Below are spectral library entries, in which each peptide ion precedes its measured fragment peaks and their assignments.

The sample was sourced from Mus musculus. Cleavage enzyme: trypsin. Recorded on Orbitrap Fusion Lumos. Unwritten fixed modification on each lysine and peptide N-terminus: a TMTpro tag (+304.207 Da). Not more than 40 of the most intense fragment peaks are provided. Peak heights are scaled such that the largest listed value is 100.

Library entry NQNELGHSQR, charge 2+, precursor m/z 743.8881
BEGIN PEAKS
110.0707|11% <imm. H>
175.1180|19% <y1+>
230.1691|10%
303.1763|6% <y2+>
305.2133|5% <tag ion>
373.1817|4% <y3-NH3+>
390.2084|10% <y3+>
419.2560|13% <b1+>
510.2405|7% <y4-NH3+>
527.2679|8% <y4+>
547.3141|6% <b2+>
567.2623|7% <y5-NH3+>
584.2891|15% <y5+>
586.3599|7%
661.3566|8% <b3+>
680.3462|6% <y6-NH3+>
697.3721|31% <y6+>
734.8807|5% <precursor-H2O++>
762.4042|6% <a4+>
790.3991|21% <b4+>
826.4140|7% <y7+>
903.4832|11% <b5+>
923.4307|7% <y8-NH3+>
940.4549|12% <y8+>
960.5040|19% <b6+>
1051.4938|5% <y9-NH3+>
1068.5155|12% <y9+>
1097.5624|4% <b7+>
1165.5327|5%
1182.5555|8%
1184.5975|5% <b8+>
1254.5952|7%
1257.6031|12%
1308.6089|13%
1325.6293|49%
1326.6313|100%
1329.6420|63%
1354.6212|5%
1452.7191|4%
1469.7404|24%
END PEAKS
Confidence: 99%

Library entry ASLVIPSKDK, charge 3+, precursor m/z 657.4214
BEGIN PEAKS
110.0711|8%
175.1188|15%
230.1700|42%
304.1598|8%
305.2141|32% <tag ion>
321.2089|28%
323.2249|15%
376.2520|24% <b1+>
388.2875|12%
418.2974|11%
451.3199|35% <y1+>
463.2831|20% <b2+>
507.2924|21%
548.3730|10% <a3+>
549.3318|16%
550.3346|100%
576.3135|19%
576.3680|32% <b3+>
648.9088|11%
675.4352|52% <b4+>
760.9720|8%
788.5191|27% <b5+>
897.5059|7%
900.4993|9%
905.4379|7%
905.5576|12%
906.4664|9%
1022.5975|17%
1154.6760|15%
1157.6805|10%
1182.7323|75% <y5+>
1314.8097|60%
1634.8503|11%
1648.9464|8%
1650.9796|13%
1653.9895|7%
1658.9873|7%
1660.0109|10%
1660.7808|8%
1811.1144|35%
END PEAKS
Confidence: 99%

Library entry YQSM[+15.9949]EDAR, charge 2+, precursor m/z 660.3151
BEGIN PEAKS
158.0920|5% <y1-NH3+>
175.1186|14% <y1+>
229.1291|6% <y2-NH3+>
230.0970|26%
230.1698|7%
246.1557|100% <y2+>
247.1358|4%
272.1600|4%
304.1378|3%
305.1413|14%
305.2140|8% <tag ion>
322.1485|4%
323.1517|25%
338.2353|17%
361.1827|8% <y3+>
395.2454|4%
440.2825|9% <a1+>
468.2768|14% <b1+>
469.3142|7%
511.3195|4%
547.2460|9%
579.3502|4%
579.8512|25%
596.3359|11% <b2+>
655.3718|5% <a3+>
683.3677|8% <b3+>
788.3517|4% <y7-CH4SO+>
895.4446|4% <b5-CH4SO+>
997.5587|3%
1010.4717|27% <b6-CH4SO+>
1026.4581|6%
1074.4702|6% <b6+>
1077.4626|3%
1094.4843|14%
1095.4860|33%
1098.4962|26%
1158.4810|3%
1169.5856|11%
1255.6216|87%
1304.5967|4%
END PEAKS
Confidence: 99%

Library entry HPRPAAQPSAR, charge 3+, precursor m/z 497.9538
BEGIN PEAKS
110.0712|11% <imm. H>
113.0707|4%
154.0860|20%
175.1186|28% <y1+>
187.9596|15%
197.1283|6%
212.1381|6%
237.1342|8%
249.9344|12%
252.9377|4%
265.9370|13%
323.9445|7%
339.7037|15% <b3-NH3++>
341.9126|6%
343.9211|100%
345.8770|4%
348.2168|14% <b3++>
359.9225|6%
399.7176|4%
413.2137|9% <y4-NH3+>
414.2779|10% <a1+>
419.8967|8%
430.2402|11% <y4+>
437.9079|25%
442.2723|21% <b1+>
467.7794|5% <b6++>
476.9087|4%
511.3226|10%
629.3345|5% <y6+>
665.8575|15%
797.4236|54% <y8+>
834.3988|5%
838.4162|7%
994.5388|10%
1033.5510|24% <y10-NH3+>
1050.5787|17% <y10+>
1062.6116|15% <b7+>
1246.6971|9% <b9+>
1317.7131|8%
1331.7089|47%
END PEAKS
Confidence: 99%

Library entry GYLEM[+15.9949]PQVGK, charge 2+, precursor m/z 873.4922
BEGIN PEAKS
175.1187|16%
226.1183|5% <internal PQ>
230.1700|37%
233.1803|14%
305.2144|19% <tag ion>
323.2248|8%
362.2360|20% <b1+>
388.2881|6%
406.2624|6%
451.3202|34% <y1+>
497.3032|15% <a2+>
508.3418|48% <y2+>
525.2984|22% <b2+>
595.3729|6%
607.4095|18% <y3+>
610.3873|8% <a3+>
638.3840|16% <b3+>
718.4440|6% <y4-NH3+>
739.4307|9% <a4+>
767.4263|48% <b4+>
799.4757|8%
831.5175|6%
832.5198|46% <y5+>
850.4613|19% <b5-CH4SO+>
865.4722|8%
914.4655|9% <b5+>
915.5616|12% <y6-CH4SO+>
1044.5957|7% <y7-CH4SO+>
1047.5767|6%
1075.5719|7% <b7-CH4SO+>
1147.6542|6%
1167.6541|6%
1175.6447|12%
1453.8103|6%
1521.8441|18%
1586.8340|11%
1587.8168|8%
1590.8582|11%
1682.9805|100%
1699.4305|5%
END PEAKS
Confidence: 99%